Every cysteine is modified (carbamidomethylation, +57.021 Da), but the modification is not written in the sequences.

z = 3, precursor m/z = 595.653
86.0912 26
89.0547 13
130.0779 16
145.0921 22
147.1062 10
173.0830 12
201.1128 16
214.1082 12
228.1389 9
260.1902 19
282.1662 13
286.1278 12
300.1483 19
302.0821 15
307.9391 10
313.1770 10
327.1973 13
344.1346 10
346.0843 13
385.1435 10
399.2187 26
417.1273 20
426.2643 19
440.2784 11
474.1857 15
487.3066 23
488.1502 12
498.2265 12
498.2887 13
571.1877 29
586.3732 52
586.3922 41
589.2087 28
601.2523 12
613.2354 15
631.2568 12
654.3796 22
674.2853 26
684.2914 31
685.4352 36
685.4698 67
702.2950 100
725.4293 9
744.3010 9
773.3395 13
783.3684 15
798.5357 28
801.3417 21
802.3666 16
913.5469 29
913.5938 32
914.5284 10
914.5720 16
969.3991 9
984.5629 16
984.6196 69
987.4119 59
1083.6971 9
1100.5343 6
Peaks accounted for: [(586.3922, "y(5)"), (685.4698, "y(6) +V"), (798.5357, "y(7) +L"), (984.6196, "y(9) +AD"), (1083.6971, "y(10) +V"), (474.1857, "b(5)"), (589.2087, "b(6) +D"), (702.2950, "b(7) +L"), (987.4119, "b(10) +VAD"), (684.2914, "b(7)-H2O"), (969.3991, "b(10)-H2O"), (417.1273, "internal ADDD")]
Peptide call: TAADDDLVADLVVNILK
Confidence: probable
Next best: none
Chemical formula: C78H133N19O28; Theoretical neutral mass: 1783.9567 Da; Matched intensity: 38%; Cleavages seen: 7 of 16; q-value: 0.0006; Neutral mass: 1783.937 Da

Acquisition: Sample: Homo sapiens. Sample conditions: strain: induced pluripotent stem cell line 606A1, passage 46; material: cell lysate. Cleaved with trypsin. For these measurements the instrument was TripleTOF 5600.